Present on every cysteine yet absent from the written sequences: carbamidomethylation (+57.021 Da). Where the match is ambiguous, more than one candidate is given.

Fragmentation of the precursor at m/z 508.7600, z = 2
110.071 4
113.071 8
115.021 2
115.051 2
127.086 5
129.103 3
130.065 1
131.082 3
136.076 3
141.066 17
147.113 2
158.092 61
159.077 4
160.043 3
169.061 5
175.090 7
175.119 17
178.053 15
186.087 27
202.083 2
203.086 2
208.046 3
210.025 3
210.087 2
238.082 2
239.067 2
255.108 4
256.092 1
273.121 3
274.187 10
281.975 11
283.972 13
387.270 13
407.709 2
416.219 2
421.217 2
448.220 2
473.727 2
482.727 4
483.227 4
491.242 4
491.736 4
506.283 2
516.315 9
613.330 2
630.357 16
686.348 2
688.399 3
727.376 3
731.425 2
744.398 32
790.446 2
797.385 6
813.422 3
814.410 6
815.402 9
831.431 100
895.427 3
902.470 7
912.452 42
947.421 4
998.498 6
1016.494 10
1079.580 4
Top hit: NASNNELVR (99%)
Molecular formula: C40H69N15O16; Calculated mass: 1015.5047 Da; Precursor error: +0.8 ppm; Share of listed intensity explained: 62%; Bond coverage: 8 of 8; Protein match: Small ribosomal subunit protein eS8 (RPS8, P62241); Protein positions: 84-92; Species: Homo sapiens; Measured neutral mass: 1015.505 Da
Ion assignments: 131.082 = int AS-CO | 141.066 = int AS-H2O | 158.092 = a2 | 159.077 = int AS | 169.061 = b2-NH3 | 175.119 = y1 | 186.087 = b2 | 202.083 = int SN | 255.108 = b3-H2O | 256.092 = b3-NH3 | 273.121 = b3 | 274.187 = y2 | 387.270 = y3 | 407.709 = y7-NH3 2+ | 416.219 = y7 2+ | 516.315 = y4 | 613.330 = y5-NH3 | 630.357 = y5 | 727.376 = y6-NH3 | 744.398 = y6 | 813.422 = y7-H2O | 814.410 = y7-NH3 | 831.431 = y7 | 902.470 = y8

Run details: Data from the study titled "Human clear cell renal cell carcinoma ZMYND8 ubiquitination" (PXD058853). Species of origin: Homo sapiens. Experimental condition: strain: HEK293T; material: cell lysate immunoprecipitate; genotype: overexpression of tagged ZMYND8, ubiquitin and SPOP. Protease for the digest: trypsin. Analysis was carried out on LTQ Orbitrap Elite. Peaks come from MaxQuant's processed lists, in which most multiply charged fragments are given as 1+.